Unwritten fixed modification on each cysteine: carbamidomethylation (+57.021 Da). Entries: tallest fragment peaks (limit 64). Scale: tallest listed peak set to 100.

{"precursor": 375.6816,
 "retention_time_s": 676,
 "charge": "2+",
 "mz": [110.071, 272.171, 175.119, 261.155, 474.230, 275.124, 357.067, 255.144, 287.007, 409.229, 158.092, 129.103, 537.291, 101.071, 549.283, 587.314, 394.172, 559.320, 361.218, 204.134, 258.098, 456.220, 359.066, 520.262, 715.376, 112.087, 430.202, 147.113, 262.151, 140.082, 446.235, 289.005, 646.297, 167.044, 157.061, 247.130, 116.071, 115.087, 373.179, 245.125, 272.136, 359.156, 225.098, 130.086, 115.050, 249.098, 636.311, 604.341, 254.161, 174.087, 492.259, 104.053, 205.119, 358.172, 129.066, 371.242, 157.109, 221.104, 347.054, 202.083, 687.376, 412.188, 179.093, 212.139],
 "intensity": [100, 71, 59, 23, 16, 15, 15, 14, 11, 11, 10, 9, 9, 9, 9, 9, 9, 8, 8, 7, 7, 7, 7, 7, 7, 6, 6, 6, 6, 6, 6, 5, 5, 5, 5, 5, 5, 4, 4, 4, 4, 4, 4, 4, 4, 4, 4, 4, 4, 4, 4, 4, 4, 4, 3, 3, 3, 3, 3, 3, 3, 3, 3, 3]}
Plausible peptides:
1. NSGMVSR (very strong, 99%)
Modified residues: none | Calculated mass: 749.3490 Da | Precursor error: -0.5 ppm | Explained intensity: 20% | Precursor neutral mass: 749.349 Da | Termini: one end was not made by the enzyme | Order not shown by the fragments: none
Peak labels: 104.053 is imm. M, 112.087 is imm. R-NH3, 157.109 is y1-H2O, 158.092 is y1-NH3, 174.087 is a2, 175.119 is y1, 202.083 is b2, 245.125 is y2-NH3, 262.151 is y2, 361.218 is y3, 492.259 is y4, 549.283 is y5, 636.311 is y6

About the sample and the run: enzyme=trypsin. For these measurements the instrument was Q Exactive HF and fragmentation was done by HCD.